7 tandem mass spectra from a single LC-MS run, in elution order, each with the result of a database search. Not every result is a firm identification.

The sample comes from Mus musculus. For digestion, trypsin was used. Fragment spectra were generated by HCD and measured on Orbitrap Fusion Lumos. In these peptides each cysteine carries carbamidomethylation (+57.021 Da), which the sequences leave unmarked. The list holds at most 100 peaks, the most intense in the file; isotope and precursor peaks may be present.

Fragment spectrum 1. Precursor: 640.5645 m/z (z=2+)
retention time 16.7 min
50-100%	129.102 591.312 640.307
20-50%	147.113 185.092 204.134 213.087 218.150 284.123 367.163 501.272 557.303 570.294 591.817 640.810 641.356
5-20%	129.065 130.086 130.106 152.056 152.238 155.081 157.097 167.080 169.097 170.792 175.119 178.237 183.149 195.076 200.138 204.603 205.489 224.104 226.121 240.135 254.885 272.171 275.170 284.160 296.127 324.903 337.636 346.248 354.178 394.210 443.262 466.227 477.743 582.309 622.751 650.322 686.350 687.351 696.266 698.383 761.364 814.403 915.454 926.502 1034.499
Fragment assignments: none made
Top candidate: not identified
A peptide near this m/z would explain some peaks: NEGHEEKPLPPAQSQTQEGGPAAGK/4 at m/z 640.06, with 147.113 is y1, 204.134 is y2, 275.170 is y3, 443.262 is y5, 557.303 is y7, 686.350 is y8, 814.403 is y9, 915.454 is y10

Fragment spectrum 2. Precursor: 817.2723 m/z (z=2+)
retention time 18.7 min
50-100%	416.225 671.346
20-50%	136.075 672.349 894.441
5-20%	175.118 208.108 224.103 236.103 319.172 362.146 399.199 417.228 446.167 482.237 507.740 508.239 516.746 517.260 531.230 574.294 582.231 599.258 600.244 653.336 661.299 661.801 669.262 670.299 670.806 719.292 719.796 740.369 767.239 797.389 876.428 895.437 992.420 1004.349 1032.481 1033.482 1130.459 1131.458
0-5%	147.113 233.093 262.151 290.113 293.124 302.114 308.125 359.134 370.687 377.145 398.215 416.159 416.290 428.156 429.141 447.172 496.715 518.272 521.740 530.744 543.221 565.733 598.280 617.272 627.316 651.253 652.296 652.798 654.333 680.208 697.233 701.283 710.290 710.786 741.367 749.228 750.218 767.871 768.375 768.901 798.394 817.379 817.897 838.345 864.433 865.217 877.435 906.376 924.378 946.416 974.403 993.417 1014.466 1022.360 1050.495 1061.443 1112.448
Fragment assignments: none made
Top candidate: not identified

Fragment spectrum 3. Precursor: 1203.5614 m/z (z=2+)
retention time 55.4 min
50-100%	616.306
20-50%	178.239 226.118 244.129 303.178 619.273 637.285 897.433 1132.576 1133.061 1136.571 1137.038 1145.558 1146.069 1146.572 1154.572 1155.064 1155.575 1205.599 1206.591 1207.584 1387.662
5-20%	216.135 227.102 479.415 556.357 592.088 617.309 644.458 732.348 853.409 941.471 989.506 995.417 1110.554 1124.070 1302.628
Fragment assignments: 216.135 is internal DK-28, 244.129 is internal DK, 303.178 is y2, 616.306 is y5, 617.309 is y5 13C, 619.273 is b5-18, 637.285 is b5, 732.348 is b6-18, 897.433 is y8-98, 989.506 is b8-18, 995.417 is y8, 1136.571 is b9-18, 1154.572 is b9, 1155.575 is b9 13C
Top candidate: ETDKYIKEFGSLPTT[Phospho]PSEQR - fairly confident; else ETDKYIKEFGSLPT[Phospho]TPSEQR - doubtful
The doubt is over which residue is modified.

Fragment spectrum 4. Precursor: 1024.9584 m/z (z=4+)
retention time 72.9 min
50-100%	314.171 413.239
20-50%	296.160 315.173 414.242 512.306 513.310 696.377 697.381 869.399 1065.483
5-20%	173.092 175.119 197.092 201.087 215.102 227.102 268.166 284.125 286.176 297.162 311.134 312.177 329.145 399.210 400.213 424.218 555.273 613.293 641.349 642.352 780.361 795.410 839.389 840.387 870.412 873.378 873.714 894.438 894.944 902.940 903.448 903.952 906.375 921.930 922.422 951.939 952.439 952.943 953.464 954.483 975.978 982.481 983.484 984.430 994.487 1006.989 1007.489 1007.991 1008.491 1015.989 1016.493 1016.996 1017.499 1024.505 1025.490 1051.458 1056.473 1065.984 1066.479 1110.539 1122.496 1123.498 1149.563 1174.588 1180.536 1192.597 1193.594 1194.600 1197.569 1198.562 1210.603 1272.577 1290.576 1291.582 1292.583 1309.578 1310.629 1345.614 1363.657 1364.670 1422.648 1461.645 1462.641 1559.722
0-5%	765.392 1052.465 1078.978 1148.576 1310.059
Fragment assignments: 175.119 is y1, 312.177 is y2, 555.273 is y4, 780.361 is b14-98^2+, 869.399 is y7, 921.930 is b16-98^2+, 982.481 is y8, 983.484 is y8 13C, 984.430 is b9-98, 1078.978 is y19^2+, 1110.539 is y9, 1180.536 is y10-17, 1197.569 is y10, 1198.562 is y10 13C, 1309.578 is b23-98^2+, 1310.629 is y34^3+, 1363.657 is y12-18, 1364.670 is y12-17, 1422.648 is b13-98, 1559.722 is b14-98
Top candidate: S[Phospho]ASQDRLEDVTTHHPWPCSTSQDALSQLGQEGWHR - tentative; else SAS[Phospho]QDRLEDVTTHHPWPCSTSQDALSQLGQEGWHR - doubtful
The doubt is over which residue is modified.

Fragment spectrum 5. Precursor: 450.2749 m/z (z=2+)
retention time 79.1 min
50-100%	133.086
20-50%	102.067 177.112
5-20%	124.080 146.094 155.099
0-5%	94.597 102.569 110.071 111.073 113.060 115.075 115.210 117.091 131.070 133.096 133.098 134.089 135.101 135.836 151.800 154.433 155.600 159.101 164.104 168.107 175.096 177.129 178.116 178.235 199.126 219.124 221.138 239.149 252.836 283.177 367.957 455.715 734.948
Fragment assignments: none made
Top candidate: not identified

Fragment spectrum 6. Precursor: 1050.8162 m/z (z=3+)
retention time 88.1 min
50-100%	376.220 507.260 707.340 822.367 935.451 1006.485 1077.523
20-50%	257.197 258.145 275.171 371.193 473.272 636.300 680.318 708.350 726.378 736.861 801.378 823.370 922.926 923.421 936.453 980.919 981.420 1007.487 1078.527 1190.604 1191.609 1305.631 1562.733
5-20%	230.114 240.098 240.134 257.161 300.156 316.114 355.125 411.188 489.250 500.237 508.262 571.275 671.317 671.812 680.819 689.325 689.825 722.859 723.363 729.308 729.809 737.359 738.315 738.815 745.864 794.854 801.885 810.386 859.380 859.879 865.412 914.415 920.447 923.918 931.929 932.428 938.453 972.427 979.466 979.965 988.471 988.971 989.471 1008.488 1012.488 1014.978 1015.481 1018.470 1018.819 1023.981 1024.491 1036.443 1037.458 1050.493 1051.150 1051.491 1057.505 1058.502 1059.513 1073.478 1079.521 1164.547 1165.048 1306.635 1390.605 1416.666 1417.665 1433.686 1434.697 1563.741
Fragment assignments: 230.114 is internal TQ, 257.161 is y2-18, 257.197 is b2, 258.145 is y2-17, 275.171 is y2, 300.156 is internal DLA, 316.114 is internal DAE, 371.193 is internal IEQ, 376.220 is y3, 473.272 is b4, 489.250 is y4-18, 507.260 is y4, 508.262 is y4 13C, 636.300 is y5, 689.325 is y6-18, 707.340 is y6, 708.350 is y6 13C, 726.378 is b7-98, 729.308 is b14-18^2+, 729.809 is b14-18^2+ 13C, 738.315 is b14^2+, 738.815 is b14^2+ 13C, 745.864 is b15-98^2+, 794.854 is b15^2+, 810.386 is b16-98^2+, 822.367 is y7, 823.370 is y7 13C, 859.380 is b16^2+, 859.879 is b16^2+ 13C, 865.412 is y16-17^2+, 931.929 is b18-98^2+, 932.428 is b18-98^2+ 13C, 935.451 is y8, 936.453 is y8 13C, 938.453 is b9-98, 980.919 is b18^2+, 981.420 is b18^2+ 13C, 988.471 is y9-18, 989.471 is y9-18 13C, 1006.485 is y9, 1007.487 is y9 13C, 1008.488 is y9 13C2, 1023.981 is b20-98^2+, 1024.491 is b20-98^2+ 13C, 1036.443 is b9, 1059.513 is y10-18, 1077.523 is y10, 1078.527 is y10 13C, 1190.604 is y11, 1191.609 is y11 13C, 1305.631 is y12, 1306.635 is y12 13C, 1416.666 is y13-17, 1417.665 is y13-17 13C, 1433.686 is y13, 1434.697 is y13 13C, 1562.733 is y14, 1563.741 is y14 13C
Top candidate: KKSEPSS[Phospho]PDHGSSAIEQDLAALDAEMTQK - leaning; else KKSEPS[Phospho]SPDHGSSAIEQDLAALDAEMTQK - doubtful
The doubt is over which residue is modified.

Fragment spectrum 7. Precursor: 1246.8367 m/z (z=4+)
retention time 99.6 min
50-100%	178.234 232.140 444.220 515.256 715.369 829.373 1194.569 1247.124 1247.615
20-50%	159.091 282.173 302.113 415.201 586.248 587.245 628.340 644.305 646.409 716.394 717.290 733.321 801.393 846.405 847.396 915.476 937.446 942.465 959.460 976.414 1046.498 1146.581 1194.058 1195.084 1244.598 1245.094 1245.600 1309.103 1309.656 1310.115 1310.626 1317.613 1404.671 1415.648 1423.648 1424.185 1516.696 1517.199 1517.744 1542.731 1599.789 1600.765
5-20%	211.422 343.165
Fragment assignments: none made
Top candidate: unassigned